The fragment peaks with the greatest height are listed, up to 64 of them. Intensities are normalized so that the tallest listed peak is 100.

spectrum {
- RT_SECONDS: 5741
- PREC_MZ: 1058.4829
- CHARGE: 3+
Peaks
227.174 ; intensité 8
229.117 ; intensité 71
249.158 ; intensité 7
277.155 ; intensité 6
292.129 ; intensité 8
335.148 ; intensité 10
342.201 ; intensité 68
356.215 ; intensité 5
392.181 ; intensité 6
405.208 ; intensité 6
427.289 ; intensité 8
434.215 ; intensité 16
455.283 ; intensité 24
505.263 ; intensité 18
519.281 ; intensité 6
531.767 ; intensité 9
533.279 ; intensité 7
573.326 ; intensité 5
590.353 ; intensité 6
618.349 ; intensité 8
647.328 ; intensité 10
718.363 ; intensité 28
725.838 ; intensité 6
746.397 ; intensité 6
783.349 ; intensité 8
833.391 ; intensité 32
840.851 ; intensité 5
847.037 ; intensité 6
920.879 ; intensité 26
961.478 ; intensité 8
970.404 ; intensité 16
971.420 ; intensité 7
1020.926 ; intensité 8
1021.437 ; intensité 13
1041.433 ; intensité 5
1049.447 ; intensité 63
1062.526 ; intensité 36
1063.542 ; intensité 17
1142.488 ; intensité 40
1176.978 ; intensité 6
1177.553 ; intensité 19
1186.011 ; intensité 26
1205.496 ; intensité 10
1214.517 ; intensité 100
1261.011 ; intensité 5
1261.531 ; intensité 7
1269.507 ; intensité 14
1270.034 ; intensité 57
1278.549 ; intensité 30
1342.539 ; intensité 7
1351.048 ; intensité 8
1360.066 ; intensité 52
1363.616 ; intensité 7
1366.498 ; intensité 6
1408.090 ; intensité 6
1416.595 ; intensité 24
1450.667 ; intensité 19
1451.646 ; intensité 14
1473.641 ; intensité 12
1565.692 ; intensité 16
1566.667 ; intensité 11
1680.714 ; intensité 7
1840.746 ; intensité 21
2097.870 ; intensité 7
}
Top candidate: VEILYQGSWGTVC(+57.02)DDSWDTKDANVVC(+57.02)R
How sure: 0.99
Competing matches: n/a
Mods: carbamidomethylation on C13 and carbamidomethylation on C26; Chemical formula: C136H205N37O47S2; Calculated monoisotopic mass: 3172.4230 Da; Cleavages seen: 24 of 26; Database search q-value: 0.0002; Order not fixed by the main ion series: V1-E2, C26-R27
Peak annotations: int(IL) at 227.174, b2 at 229.117, int(LY-CO) at 249.158, int(LY) at 277.155, int(YQ) at 292.129, y2 at 335.148, b3 at 342.201, int(EIL) at 356.215, int(LYQ) at 405.208, a4 at 427.289, y3 at 434.215, b4 at 455.283, int(EILY) at 519.281, y9^2+ at 531.767, y4 at 533.279, a5 at 590.353, b5 at 618.349, y5 at 647.328, y6 at 718.363, y12^2+ at 725.838, b6 at 746.397, y13^2+ at 783.349, y7 at 833.391, y14^2+ at 840.851, y15^2+ at 920.879, y8 at 961.478, y16^2+ at 970.404, y17^2+ at 1020.926, y18^2+ at 1049.447, y9 at 1062.526, y19^2+ at 1142.488, y20-H2O^2+ at 1176.978, y10 at 1177.553, y20^2+ at 1186.011, y21-H2O^2+ at 1205.496, y21^2+ at 1214.517, y22-NH3^2+ at 1270.034, y22^2+ at 1278.549, y23-H2O^2+ at 1351.048, y23^2+ at 1360.066, y11 at 1363.616, y24-NH3^2+ at 1408.090, y24^2+ at 1416.595, y12 at 1450.667, y13 at 1565.692, y14 at 1680.714, y15 at 1840.746, y18 at 2097.870

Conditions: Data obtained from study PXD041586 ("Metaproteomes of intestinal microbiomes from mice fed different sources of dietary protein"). Conditions of this sample: strain: C57BL/6J; material: feces; treatment: 20% casein protein diet. The peptides result from digestion with trypsin. Peptides were fragmented with HCD and the spectra were recorded on Q Exactive HF.